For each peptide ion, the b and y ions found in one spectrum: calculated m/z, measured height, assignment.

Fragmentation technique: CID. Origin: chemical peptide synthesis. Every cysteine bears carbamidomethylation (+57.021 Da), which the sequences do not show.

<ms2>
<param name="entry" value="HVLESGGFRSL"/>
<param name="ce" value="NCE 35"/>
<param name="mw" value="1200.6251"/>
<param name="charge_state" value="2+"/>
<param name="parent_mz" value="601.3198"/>
<mzs>219.134 237.135 350.219 375.235 479.261 492.257 522.303 532.790 535.773 566.293 579.325 623.315 636.346 680.336 723.378 827.405 852.421 965.505 1064.573</mzs>
<intensities>900 3301 400 200 1100 1200 200 100 700 400 300 100 1000 200 2200 100 2400 10000 1200</intensities>
<label>"y2" "b2" "b3" "y3" "b4" "b9++" "y4" "y10++" "b10++" "b5" "y5" "b6" "y6" "b7" "y7" "b8" "y8" "y9" "y10"</label>
</ms2>

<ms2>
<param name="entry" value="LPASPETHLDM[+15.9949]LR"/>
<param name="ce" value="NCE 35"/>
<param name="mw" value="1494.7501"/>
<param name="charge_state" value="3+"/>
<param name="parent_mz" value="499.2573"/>
<mzs>211.144 369.213 417.211 451.232 473.753 550.265 564.279 595.309 607.795 643.314 663.349 691.840</mzs>
<intensities>714 238 476 2619 238 476 2619 714 2619 10000 476 5953</intensities>
<label>"b2" "b4" "b8++" "y7++" "b9++" "y4" "y9++" "b6" "y10++" "y11++" "y5" "y12++"</label>
</ms2>

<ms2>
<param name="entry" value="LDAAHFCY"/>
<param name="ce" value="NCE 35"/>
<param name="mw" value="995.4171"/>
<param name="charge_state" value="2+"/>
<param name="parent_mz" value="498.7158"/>
<mzs>182.081 229.118 300.155 328.164 342.112 371.193 384.660 408.179 442.174 489.180 508.251 626.239 655.320 697.276 768.313 815.350 883.340</mzs>
<intensities>6299 3401 700 200 1300 200 600 4900 100 5898 900 900 1400 1300 8301 10000 2300</intensities>
<label>"y1" "b2" "b3" "b6++" "y2" "b4" "y6++" "b7++" "y7++" "y3" "b5" "y4" "b6" "y5" "y6" "b7" "y7"</label>
</ms2>

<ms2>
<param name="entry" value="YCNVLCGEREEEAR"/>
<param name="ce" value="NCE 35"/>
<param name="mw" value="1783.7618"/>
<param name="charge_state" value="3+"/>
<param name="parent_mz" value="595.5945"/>
<mzs>246.156 324.101 395.196 438.144 488.228 537.213 568.243 624.786 633.284 650.297 674.320 731.341 770.314 811.357</mzs>
<intensities>400 1100 200 300 500 500 1200 3201 100 100 1400 10000 300 1500</intensities>
<label>"y2" "b2" "y6++" "b3" "y8++" "b4" "y9++" "y10++" "y5" "b5" "y11++" "y12++" "b12++" "y13++"</label>
</ms2>

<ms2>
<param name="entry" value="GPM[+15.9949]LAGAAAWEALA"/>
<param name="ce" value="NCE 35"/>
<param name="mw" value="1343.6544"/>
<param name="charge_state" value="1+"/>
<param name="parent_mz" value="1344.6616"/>
<mzs>543.260 614.297 685.334 756.371 942.450 1043.552 1071.493 1142.530 1255.614</mzs>
<intensities>100 300 600 200 200 200 2200 700 10000</intensities>
<label>"b6" "b7" "b8" "b9" "b10" "y11" "b11" "b12" "b13"</label>
</ms2>

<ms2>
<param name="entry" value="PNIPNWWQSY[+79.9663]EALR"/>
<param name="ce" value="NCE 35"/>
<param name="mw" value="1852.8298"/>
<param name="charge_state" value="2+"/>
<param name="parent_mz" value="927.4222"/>
<mzs>288.203 325.187 359.240 422.240 473.705 488.283 536.283 566.745 716.806 722.362 731.312 765.332 818.344 821.874 878.896 908.441 946.403 1036.500 1123.532 1132.482 1318.562 1366.562 1432.604 1495.604 1529.657 1642.741 1679.725</mzs>
<intensities>100 2500 600 500 500 400 800 100 1000 800 700 8101 3601 2900 3999 6201 600 500 200 4600 2200 300 1400 300 10000 400 300</intensities>
<label>"y2" "b3" "y3" "b4" "y7++" "y4" "b5" "y8++" "y10++" "b6" "y5" "y11++" "y6" "y12++" "y13++" "b7" "y7" "b8" "b9" "y8" "y9" "b10" "y10" "b11" "y11" "y12" "b13"</label>
</ms2>

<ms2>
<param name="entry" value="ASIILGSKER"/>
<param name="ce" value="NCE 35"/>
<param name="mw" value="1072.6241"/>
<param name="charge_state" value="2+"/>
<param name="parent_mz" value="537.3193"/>
<mzs>175.119 272.160 288.659 304.162 345.201 385.245 401.743 432.257 458.285 498.329 501.801 519.289 555.350 576.310 689.394 770.477 802.478 899.520 915.562</mzs>
<intensities>500 1300 400 400 700 2100 2800 500 2000 600 1500 2200 100 10000 7100 200 2300 500 200</intensities>
<label>"y1" "b3" "y5++" "y2" "y6++" "b4" "y7++" "y3" "y8++" "b5" "y9++" "y4" "b6" "y5" "y6" "b8" "y7" "b9" "y8"</label>
</ms2>

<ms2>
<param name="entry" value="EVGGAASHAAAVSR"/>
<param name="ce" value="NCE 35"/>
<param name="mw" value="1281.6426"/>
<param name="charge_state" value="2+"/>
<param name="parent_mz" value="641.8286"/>
<mzs>229.118 262.151 356.198 361.219 390.685 399.714 414.198 426.204 432.257 435.233 470.752 485.235 499.262 503.294 511.257 527.773 554.773 572.267 574.331 577.307 709.326 711.390 780.363 798.422 851.401 869.459 922.438 940.496 997.517 1021.506 1054.539 1108.538</mzs>
<intensities>100 1100 700 900 400 900 300 200 1500 400 800 600 1500 3201 200 10000 1300 300 2600 2200 900 3899 1200 5698 800 4500 500 800 300 800 1600 200</intensities>
<label>"b2" "y2" "y7++" "y3" "b9++" "y8++" "b5" "b10++" "y4" "y9++" "y10++" "b6" "y11++" "y5" "b12++" "y12++" "b13++" "b7" "y6" "y13++" "b8" "y7" "b9" "y8" "b10" "y9" "b11" "y10" "y11" "b12" "y12" "b13"</label>
</ms2>